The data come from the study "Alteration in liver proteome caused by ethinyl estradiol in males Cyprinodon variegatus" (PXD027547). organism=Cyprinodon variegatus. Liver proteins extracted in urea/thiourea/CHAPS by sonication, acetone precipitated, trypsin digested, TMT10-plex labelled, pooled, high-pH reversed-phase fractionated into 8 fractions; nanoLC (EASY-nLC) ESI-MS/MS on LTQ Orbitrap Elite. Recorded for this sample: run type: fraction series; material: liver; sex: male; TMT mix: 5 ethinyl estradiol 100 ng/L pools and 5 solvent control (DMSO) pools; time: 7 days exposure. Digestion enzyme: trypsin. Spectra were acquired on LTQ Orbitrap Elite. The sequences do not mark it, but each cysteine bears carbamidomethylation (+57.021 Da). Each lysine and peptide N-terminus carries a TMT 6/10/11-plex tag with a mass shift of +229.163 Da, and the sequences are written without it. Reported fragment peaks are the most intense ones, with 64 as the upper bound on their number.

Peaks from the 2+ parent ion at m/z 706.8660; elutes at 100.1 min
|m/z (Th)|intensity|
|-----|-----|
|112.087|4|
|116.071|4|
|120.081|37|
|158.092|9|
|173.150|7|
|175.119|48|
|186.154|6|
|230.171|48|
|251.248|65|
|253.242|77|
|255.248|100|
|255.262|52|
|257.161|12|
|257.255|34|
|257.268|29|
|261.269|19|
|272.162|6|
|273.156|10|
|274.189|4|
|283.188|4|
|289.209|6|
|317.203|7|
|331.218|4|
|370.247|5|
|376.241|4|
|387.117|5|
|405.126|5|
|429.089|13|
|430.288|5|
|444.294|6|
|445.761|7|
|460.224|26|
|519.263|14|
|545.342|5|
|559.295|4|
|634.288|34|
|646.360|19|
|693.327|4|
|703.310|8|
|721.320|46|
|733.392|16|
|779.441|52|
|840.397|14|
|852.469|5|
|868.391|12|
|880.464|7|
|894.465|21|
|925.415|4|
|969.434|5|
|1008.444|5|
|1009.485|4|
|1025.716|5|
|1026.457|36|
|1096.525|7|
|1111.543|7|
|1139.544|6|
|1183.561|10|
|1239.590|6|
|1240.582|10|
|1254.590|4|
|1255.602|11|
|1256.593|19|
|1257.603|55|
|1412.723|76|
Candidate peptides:
1. SSDDSFTGLVR: almost certain
Modified residues: only the fixed ones
Precursor error: +2.0 ppm
Organism: Cyprinodon variegatus
Stretches of unproven order: none
Identified fragments: [(112.087, "immonium R-17"), (120.081, "immonium F"), (158.092, "y1-17"), (175.119, "y1"), (230.171, "cleaved tag"), (257.161, "y2-17"), (272.162, "int TGL"), (274.189, "y2"), (289.209, "a1"), (317.203, "b1"), (370.247, "y3-17"), (376.241, "a2"), (405.126, "int SDDS"), (444.294, "y4"), (519.263, "b3"), (545.342, "y5"), (634.288, "b4"), (693.327, "a5"), (703.310, "b5-18"), (721.320, "b5"), (779.441, "y7"), (840.397, "a6"), (868.391, "b6"), (894.465, "y8"), (969.434, "b7"), (1008.444, "b8-18"), (1009.485, "y9"), (1026.457, "b8"), (1096.525, "y10"), (1111.543, "a9"), (1139.544, "b9"), (1412.723, "precursor")]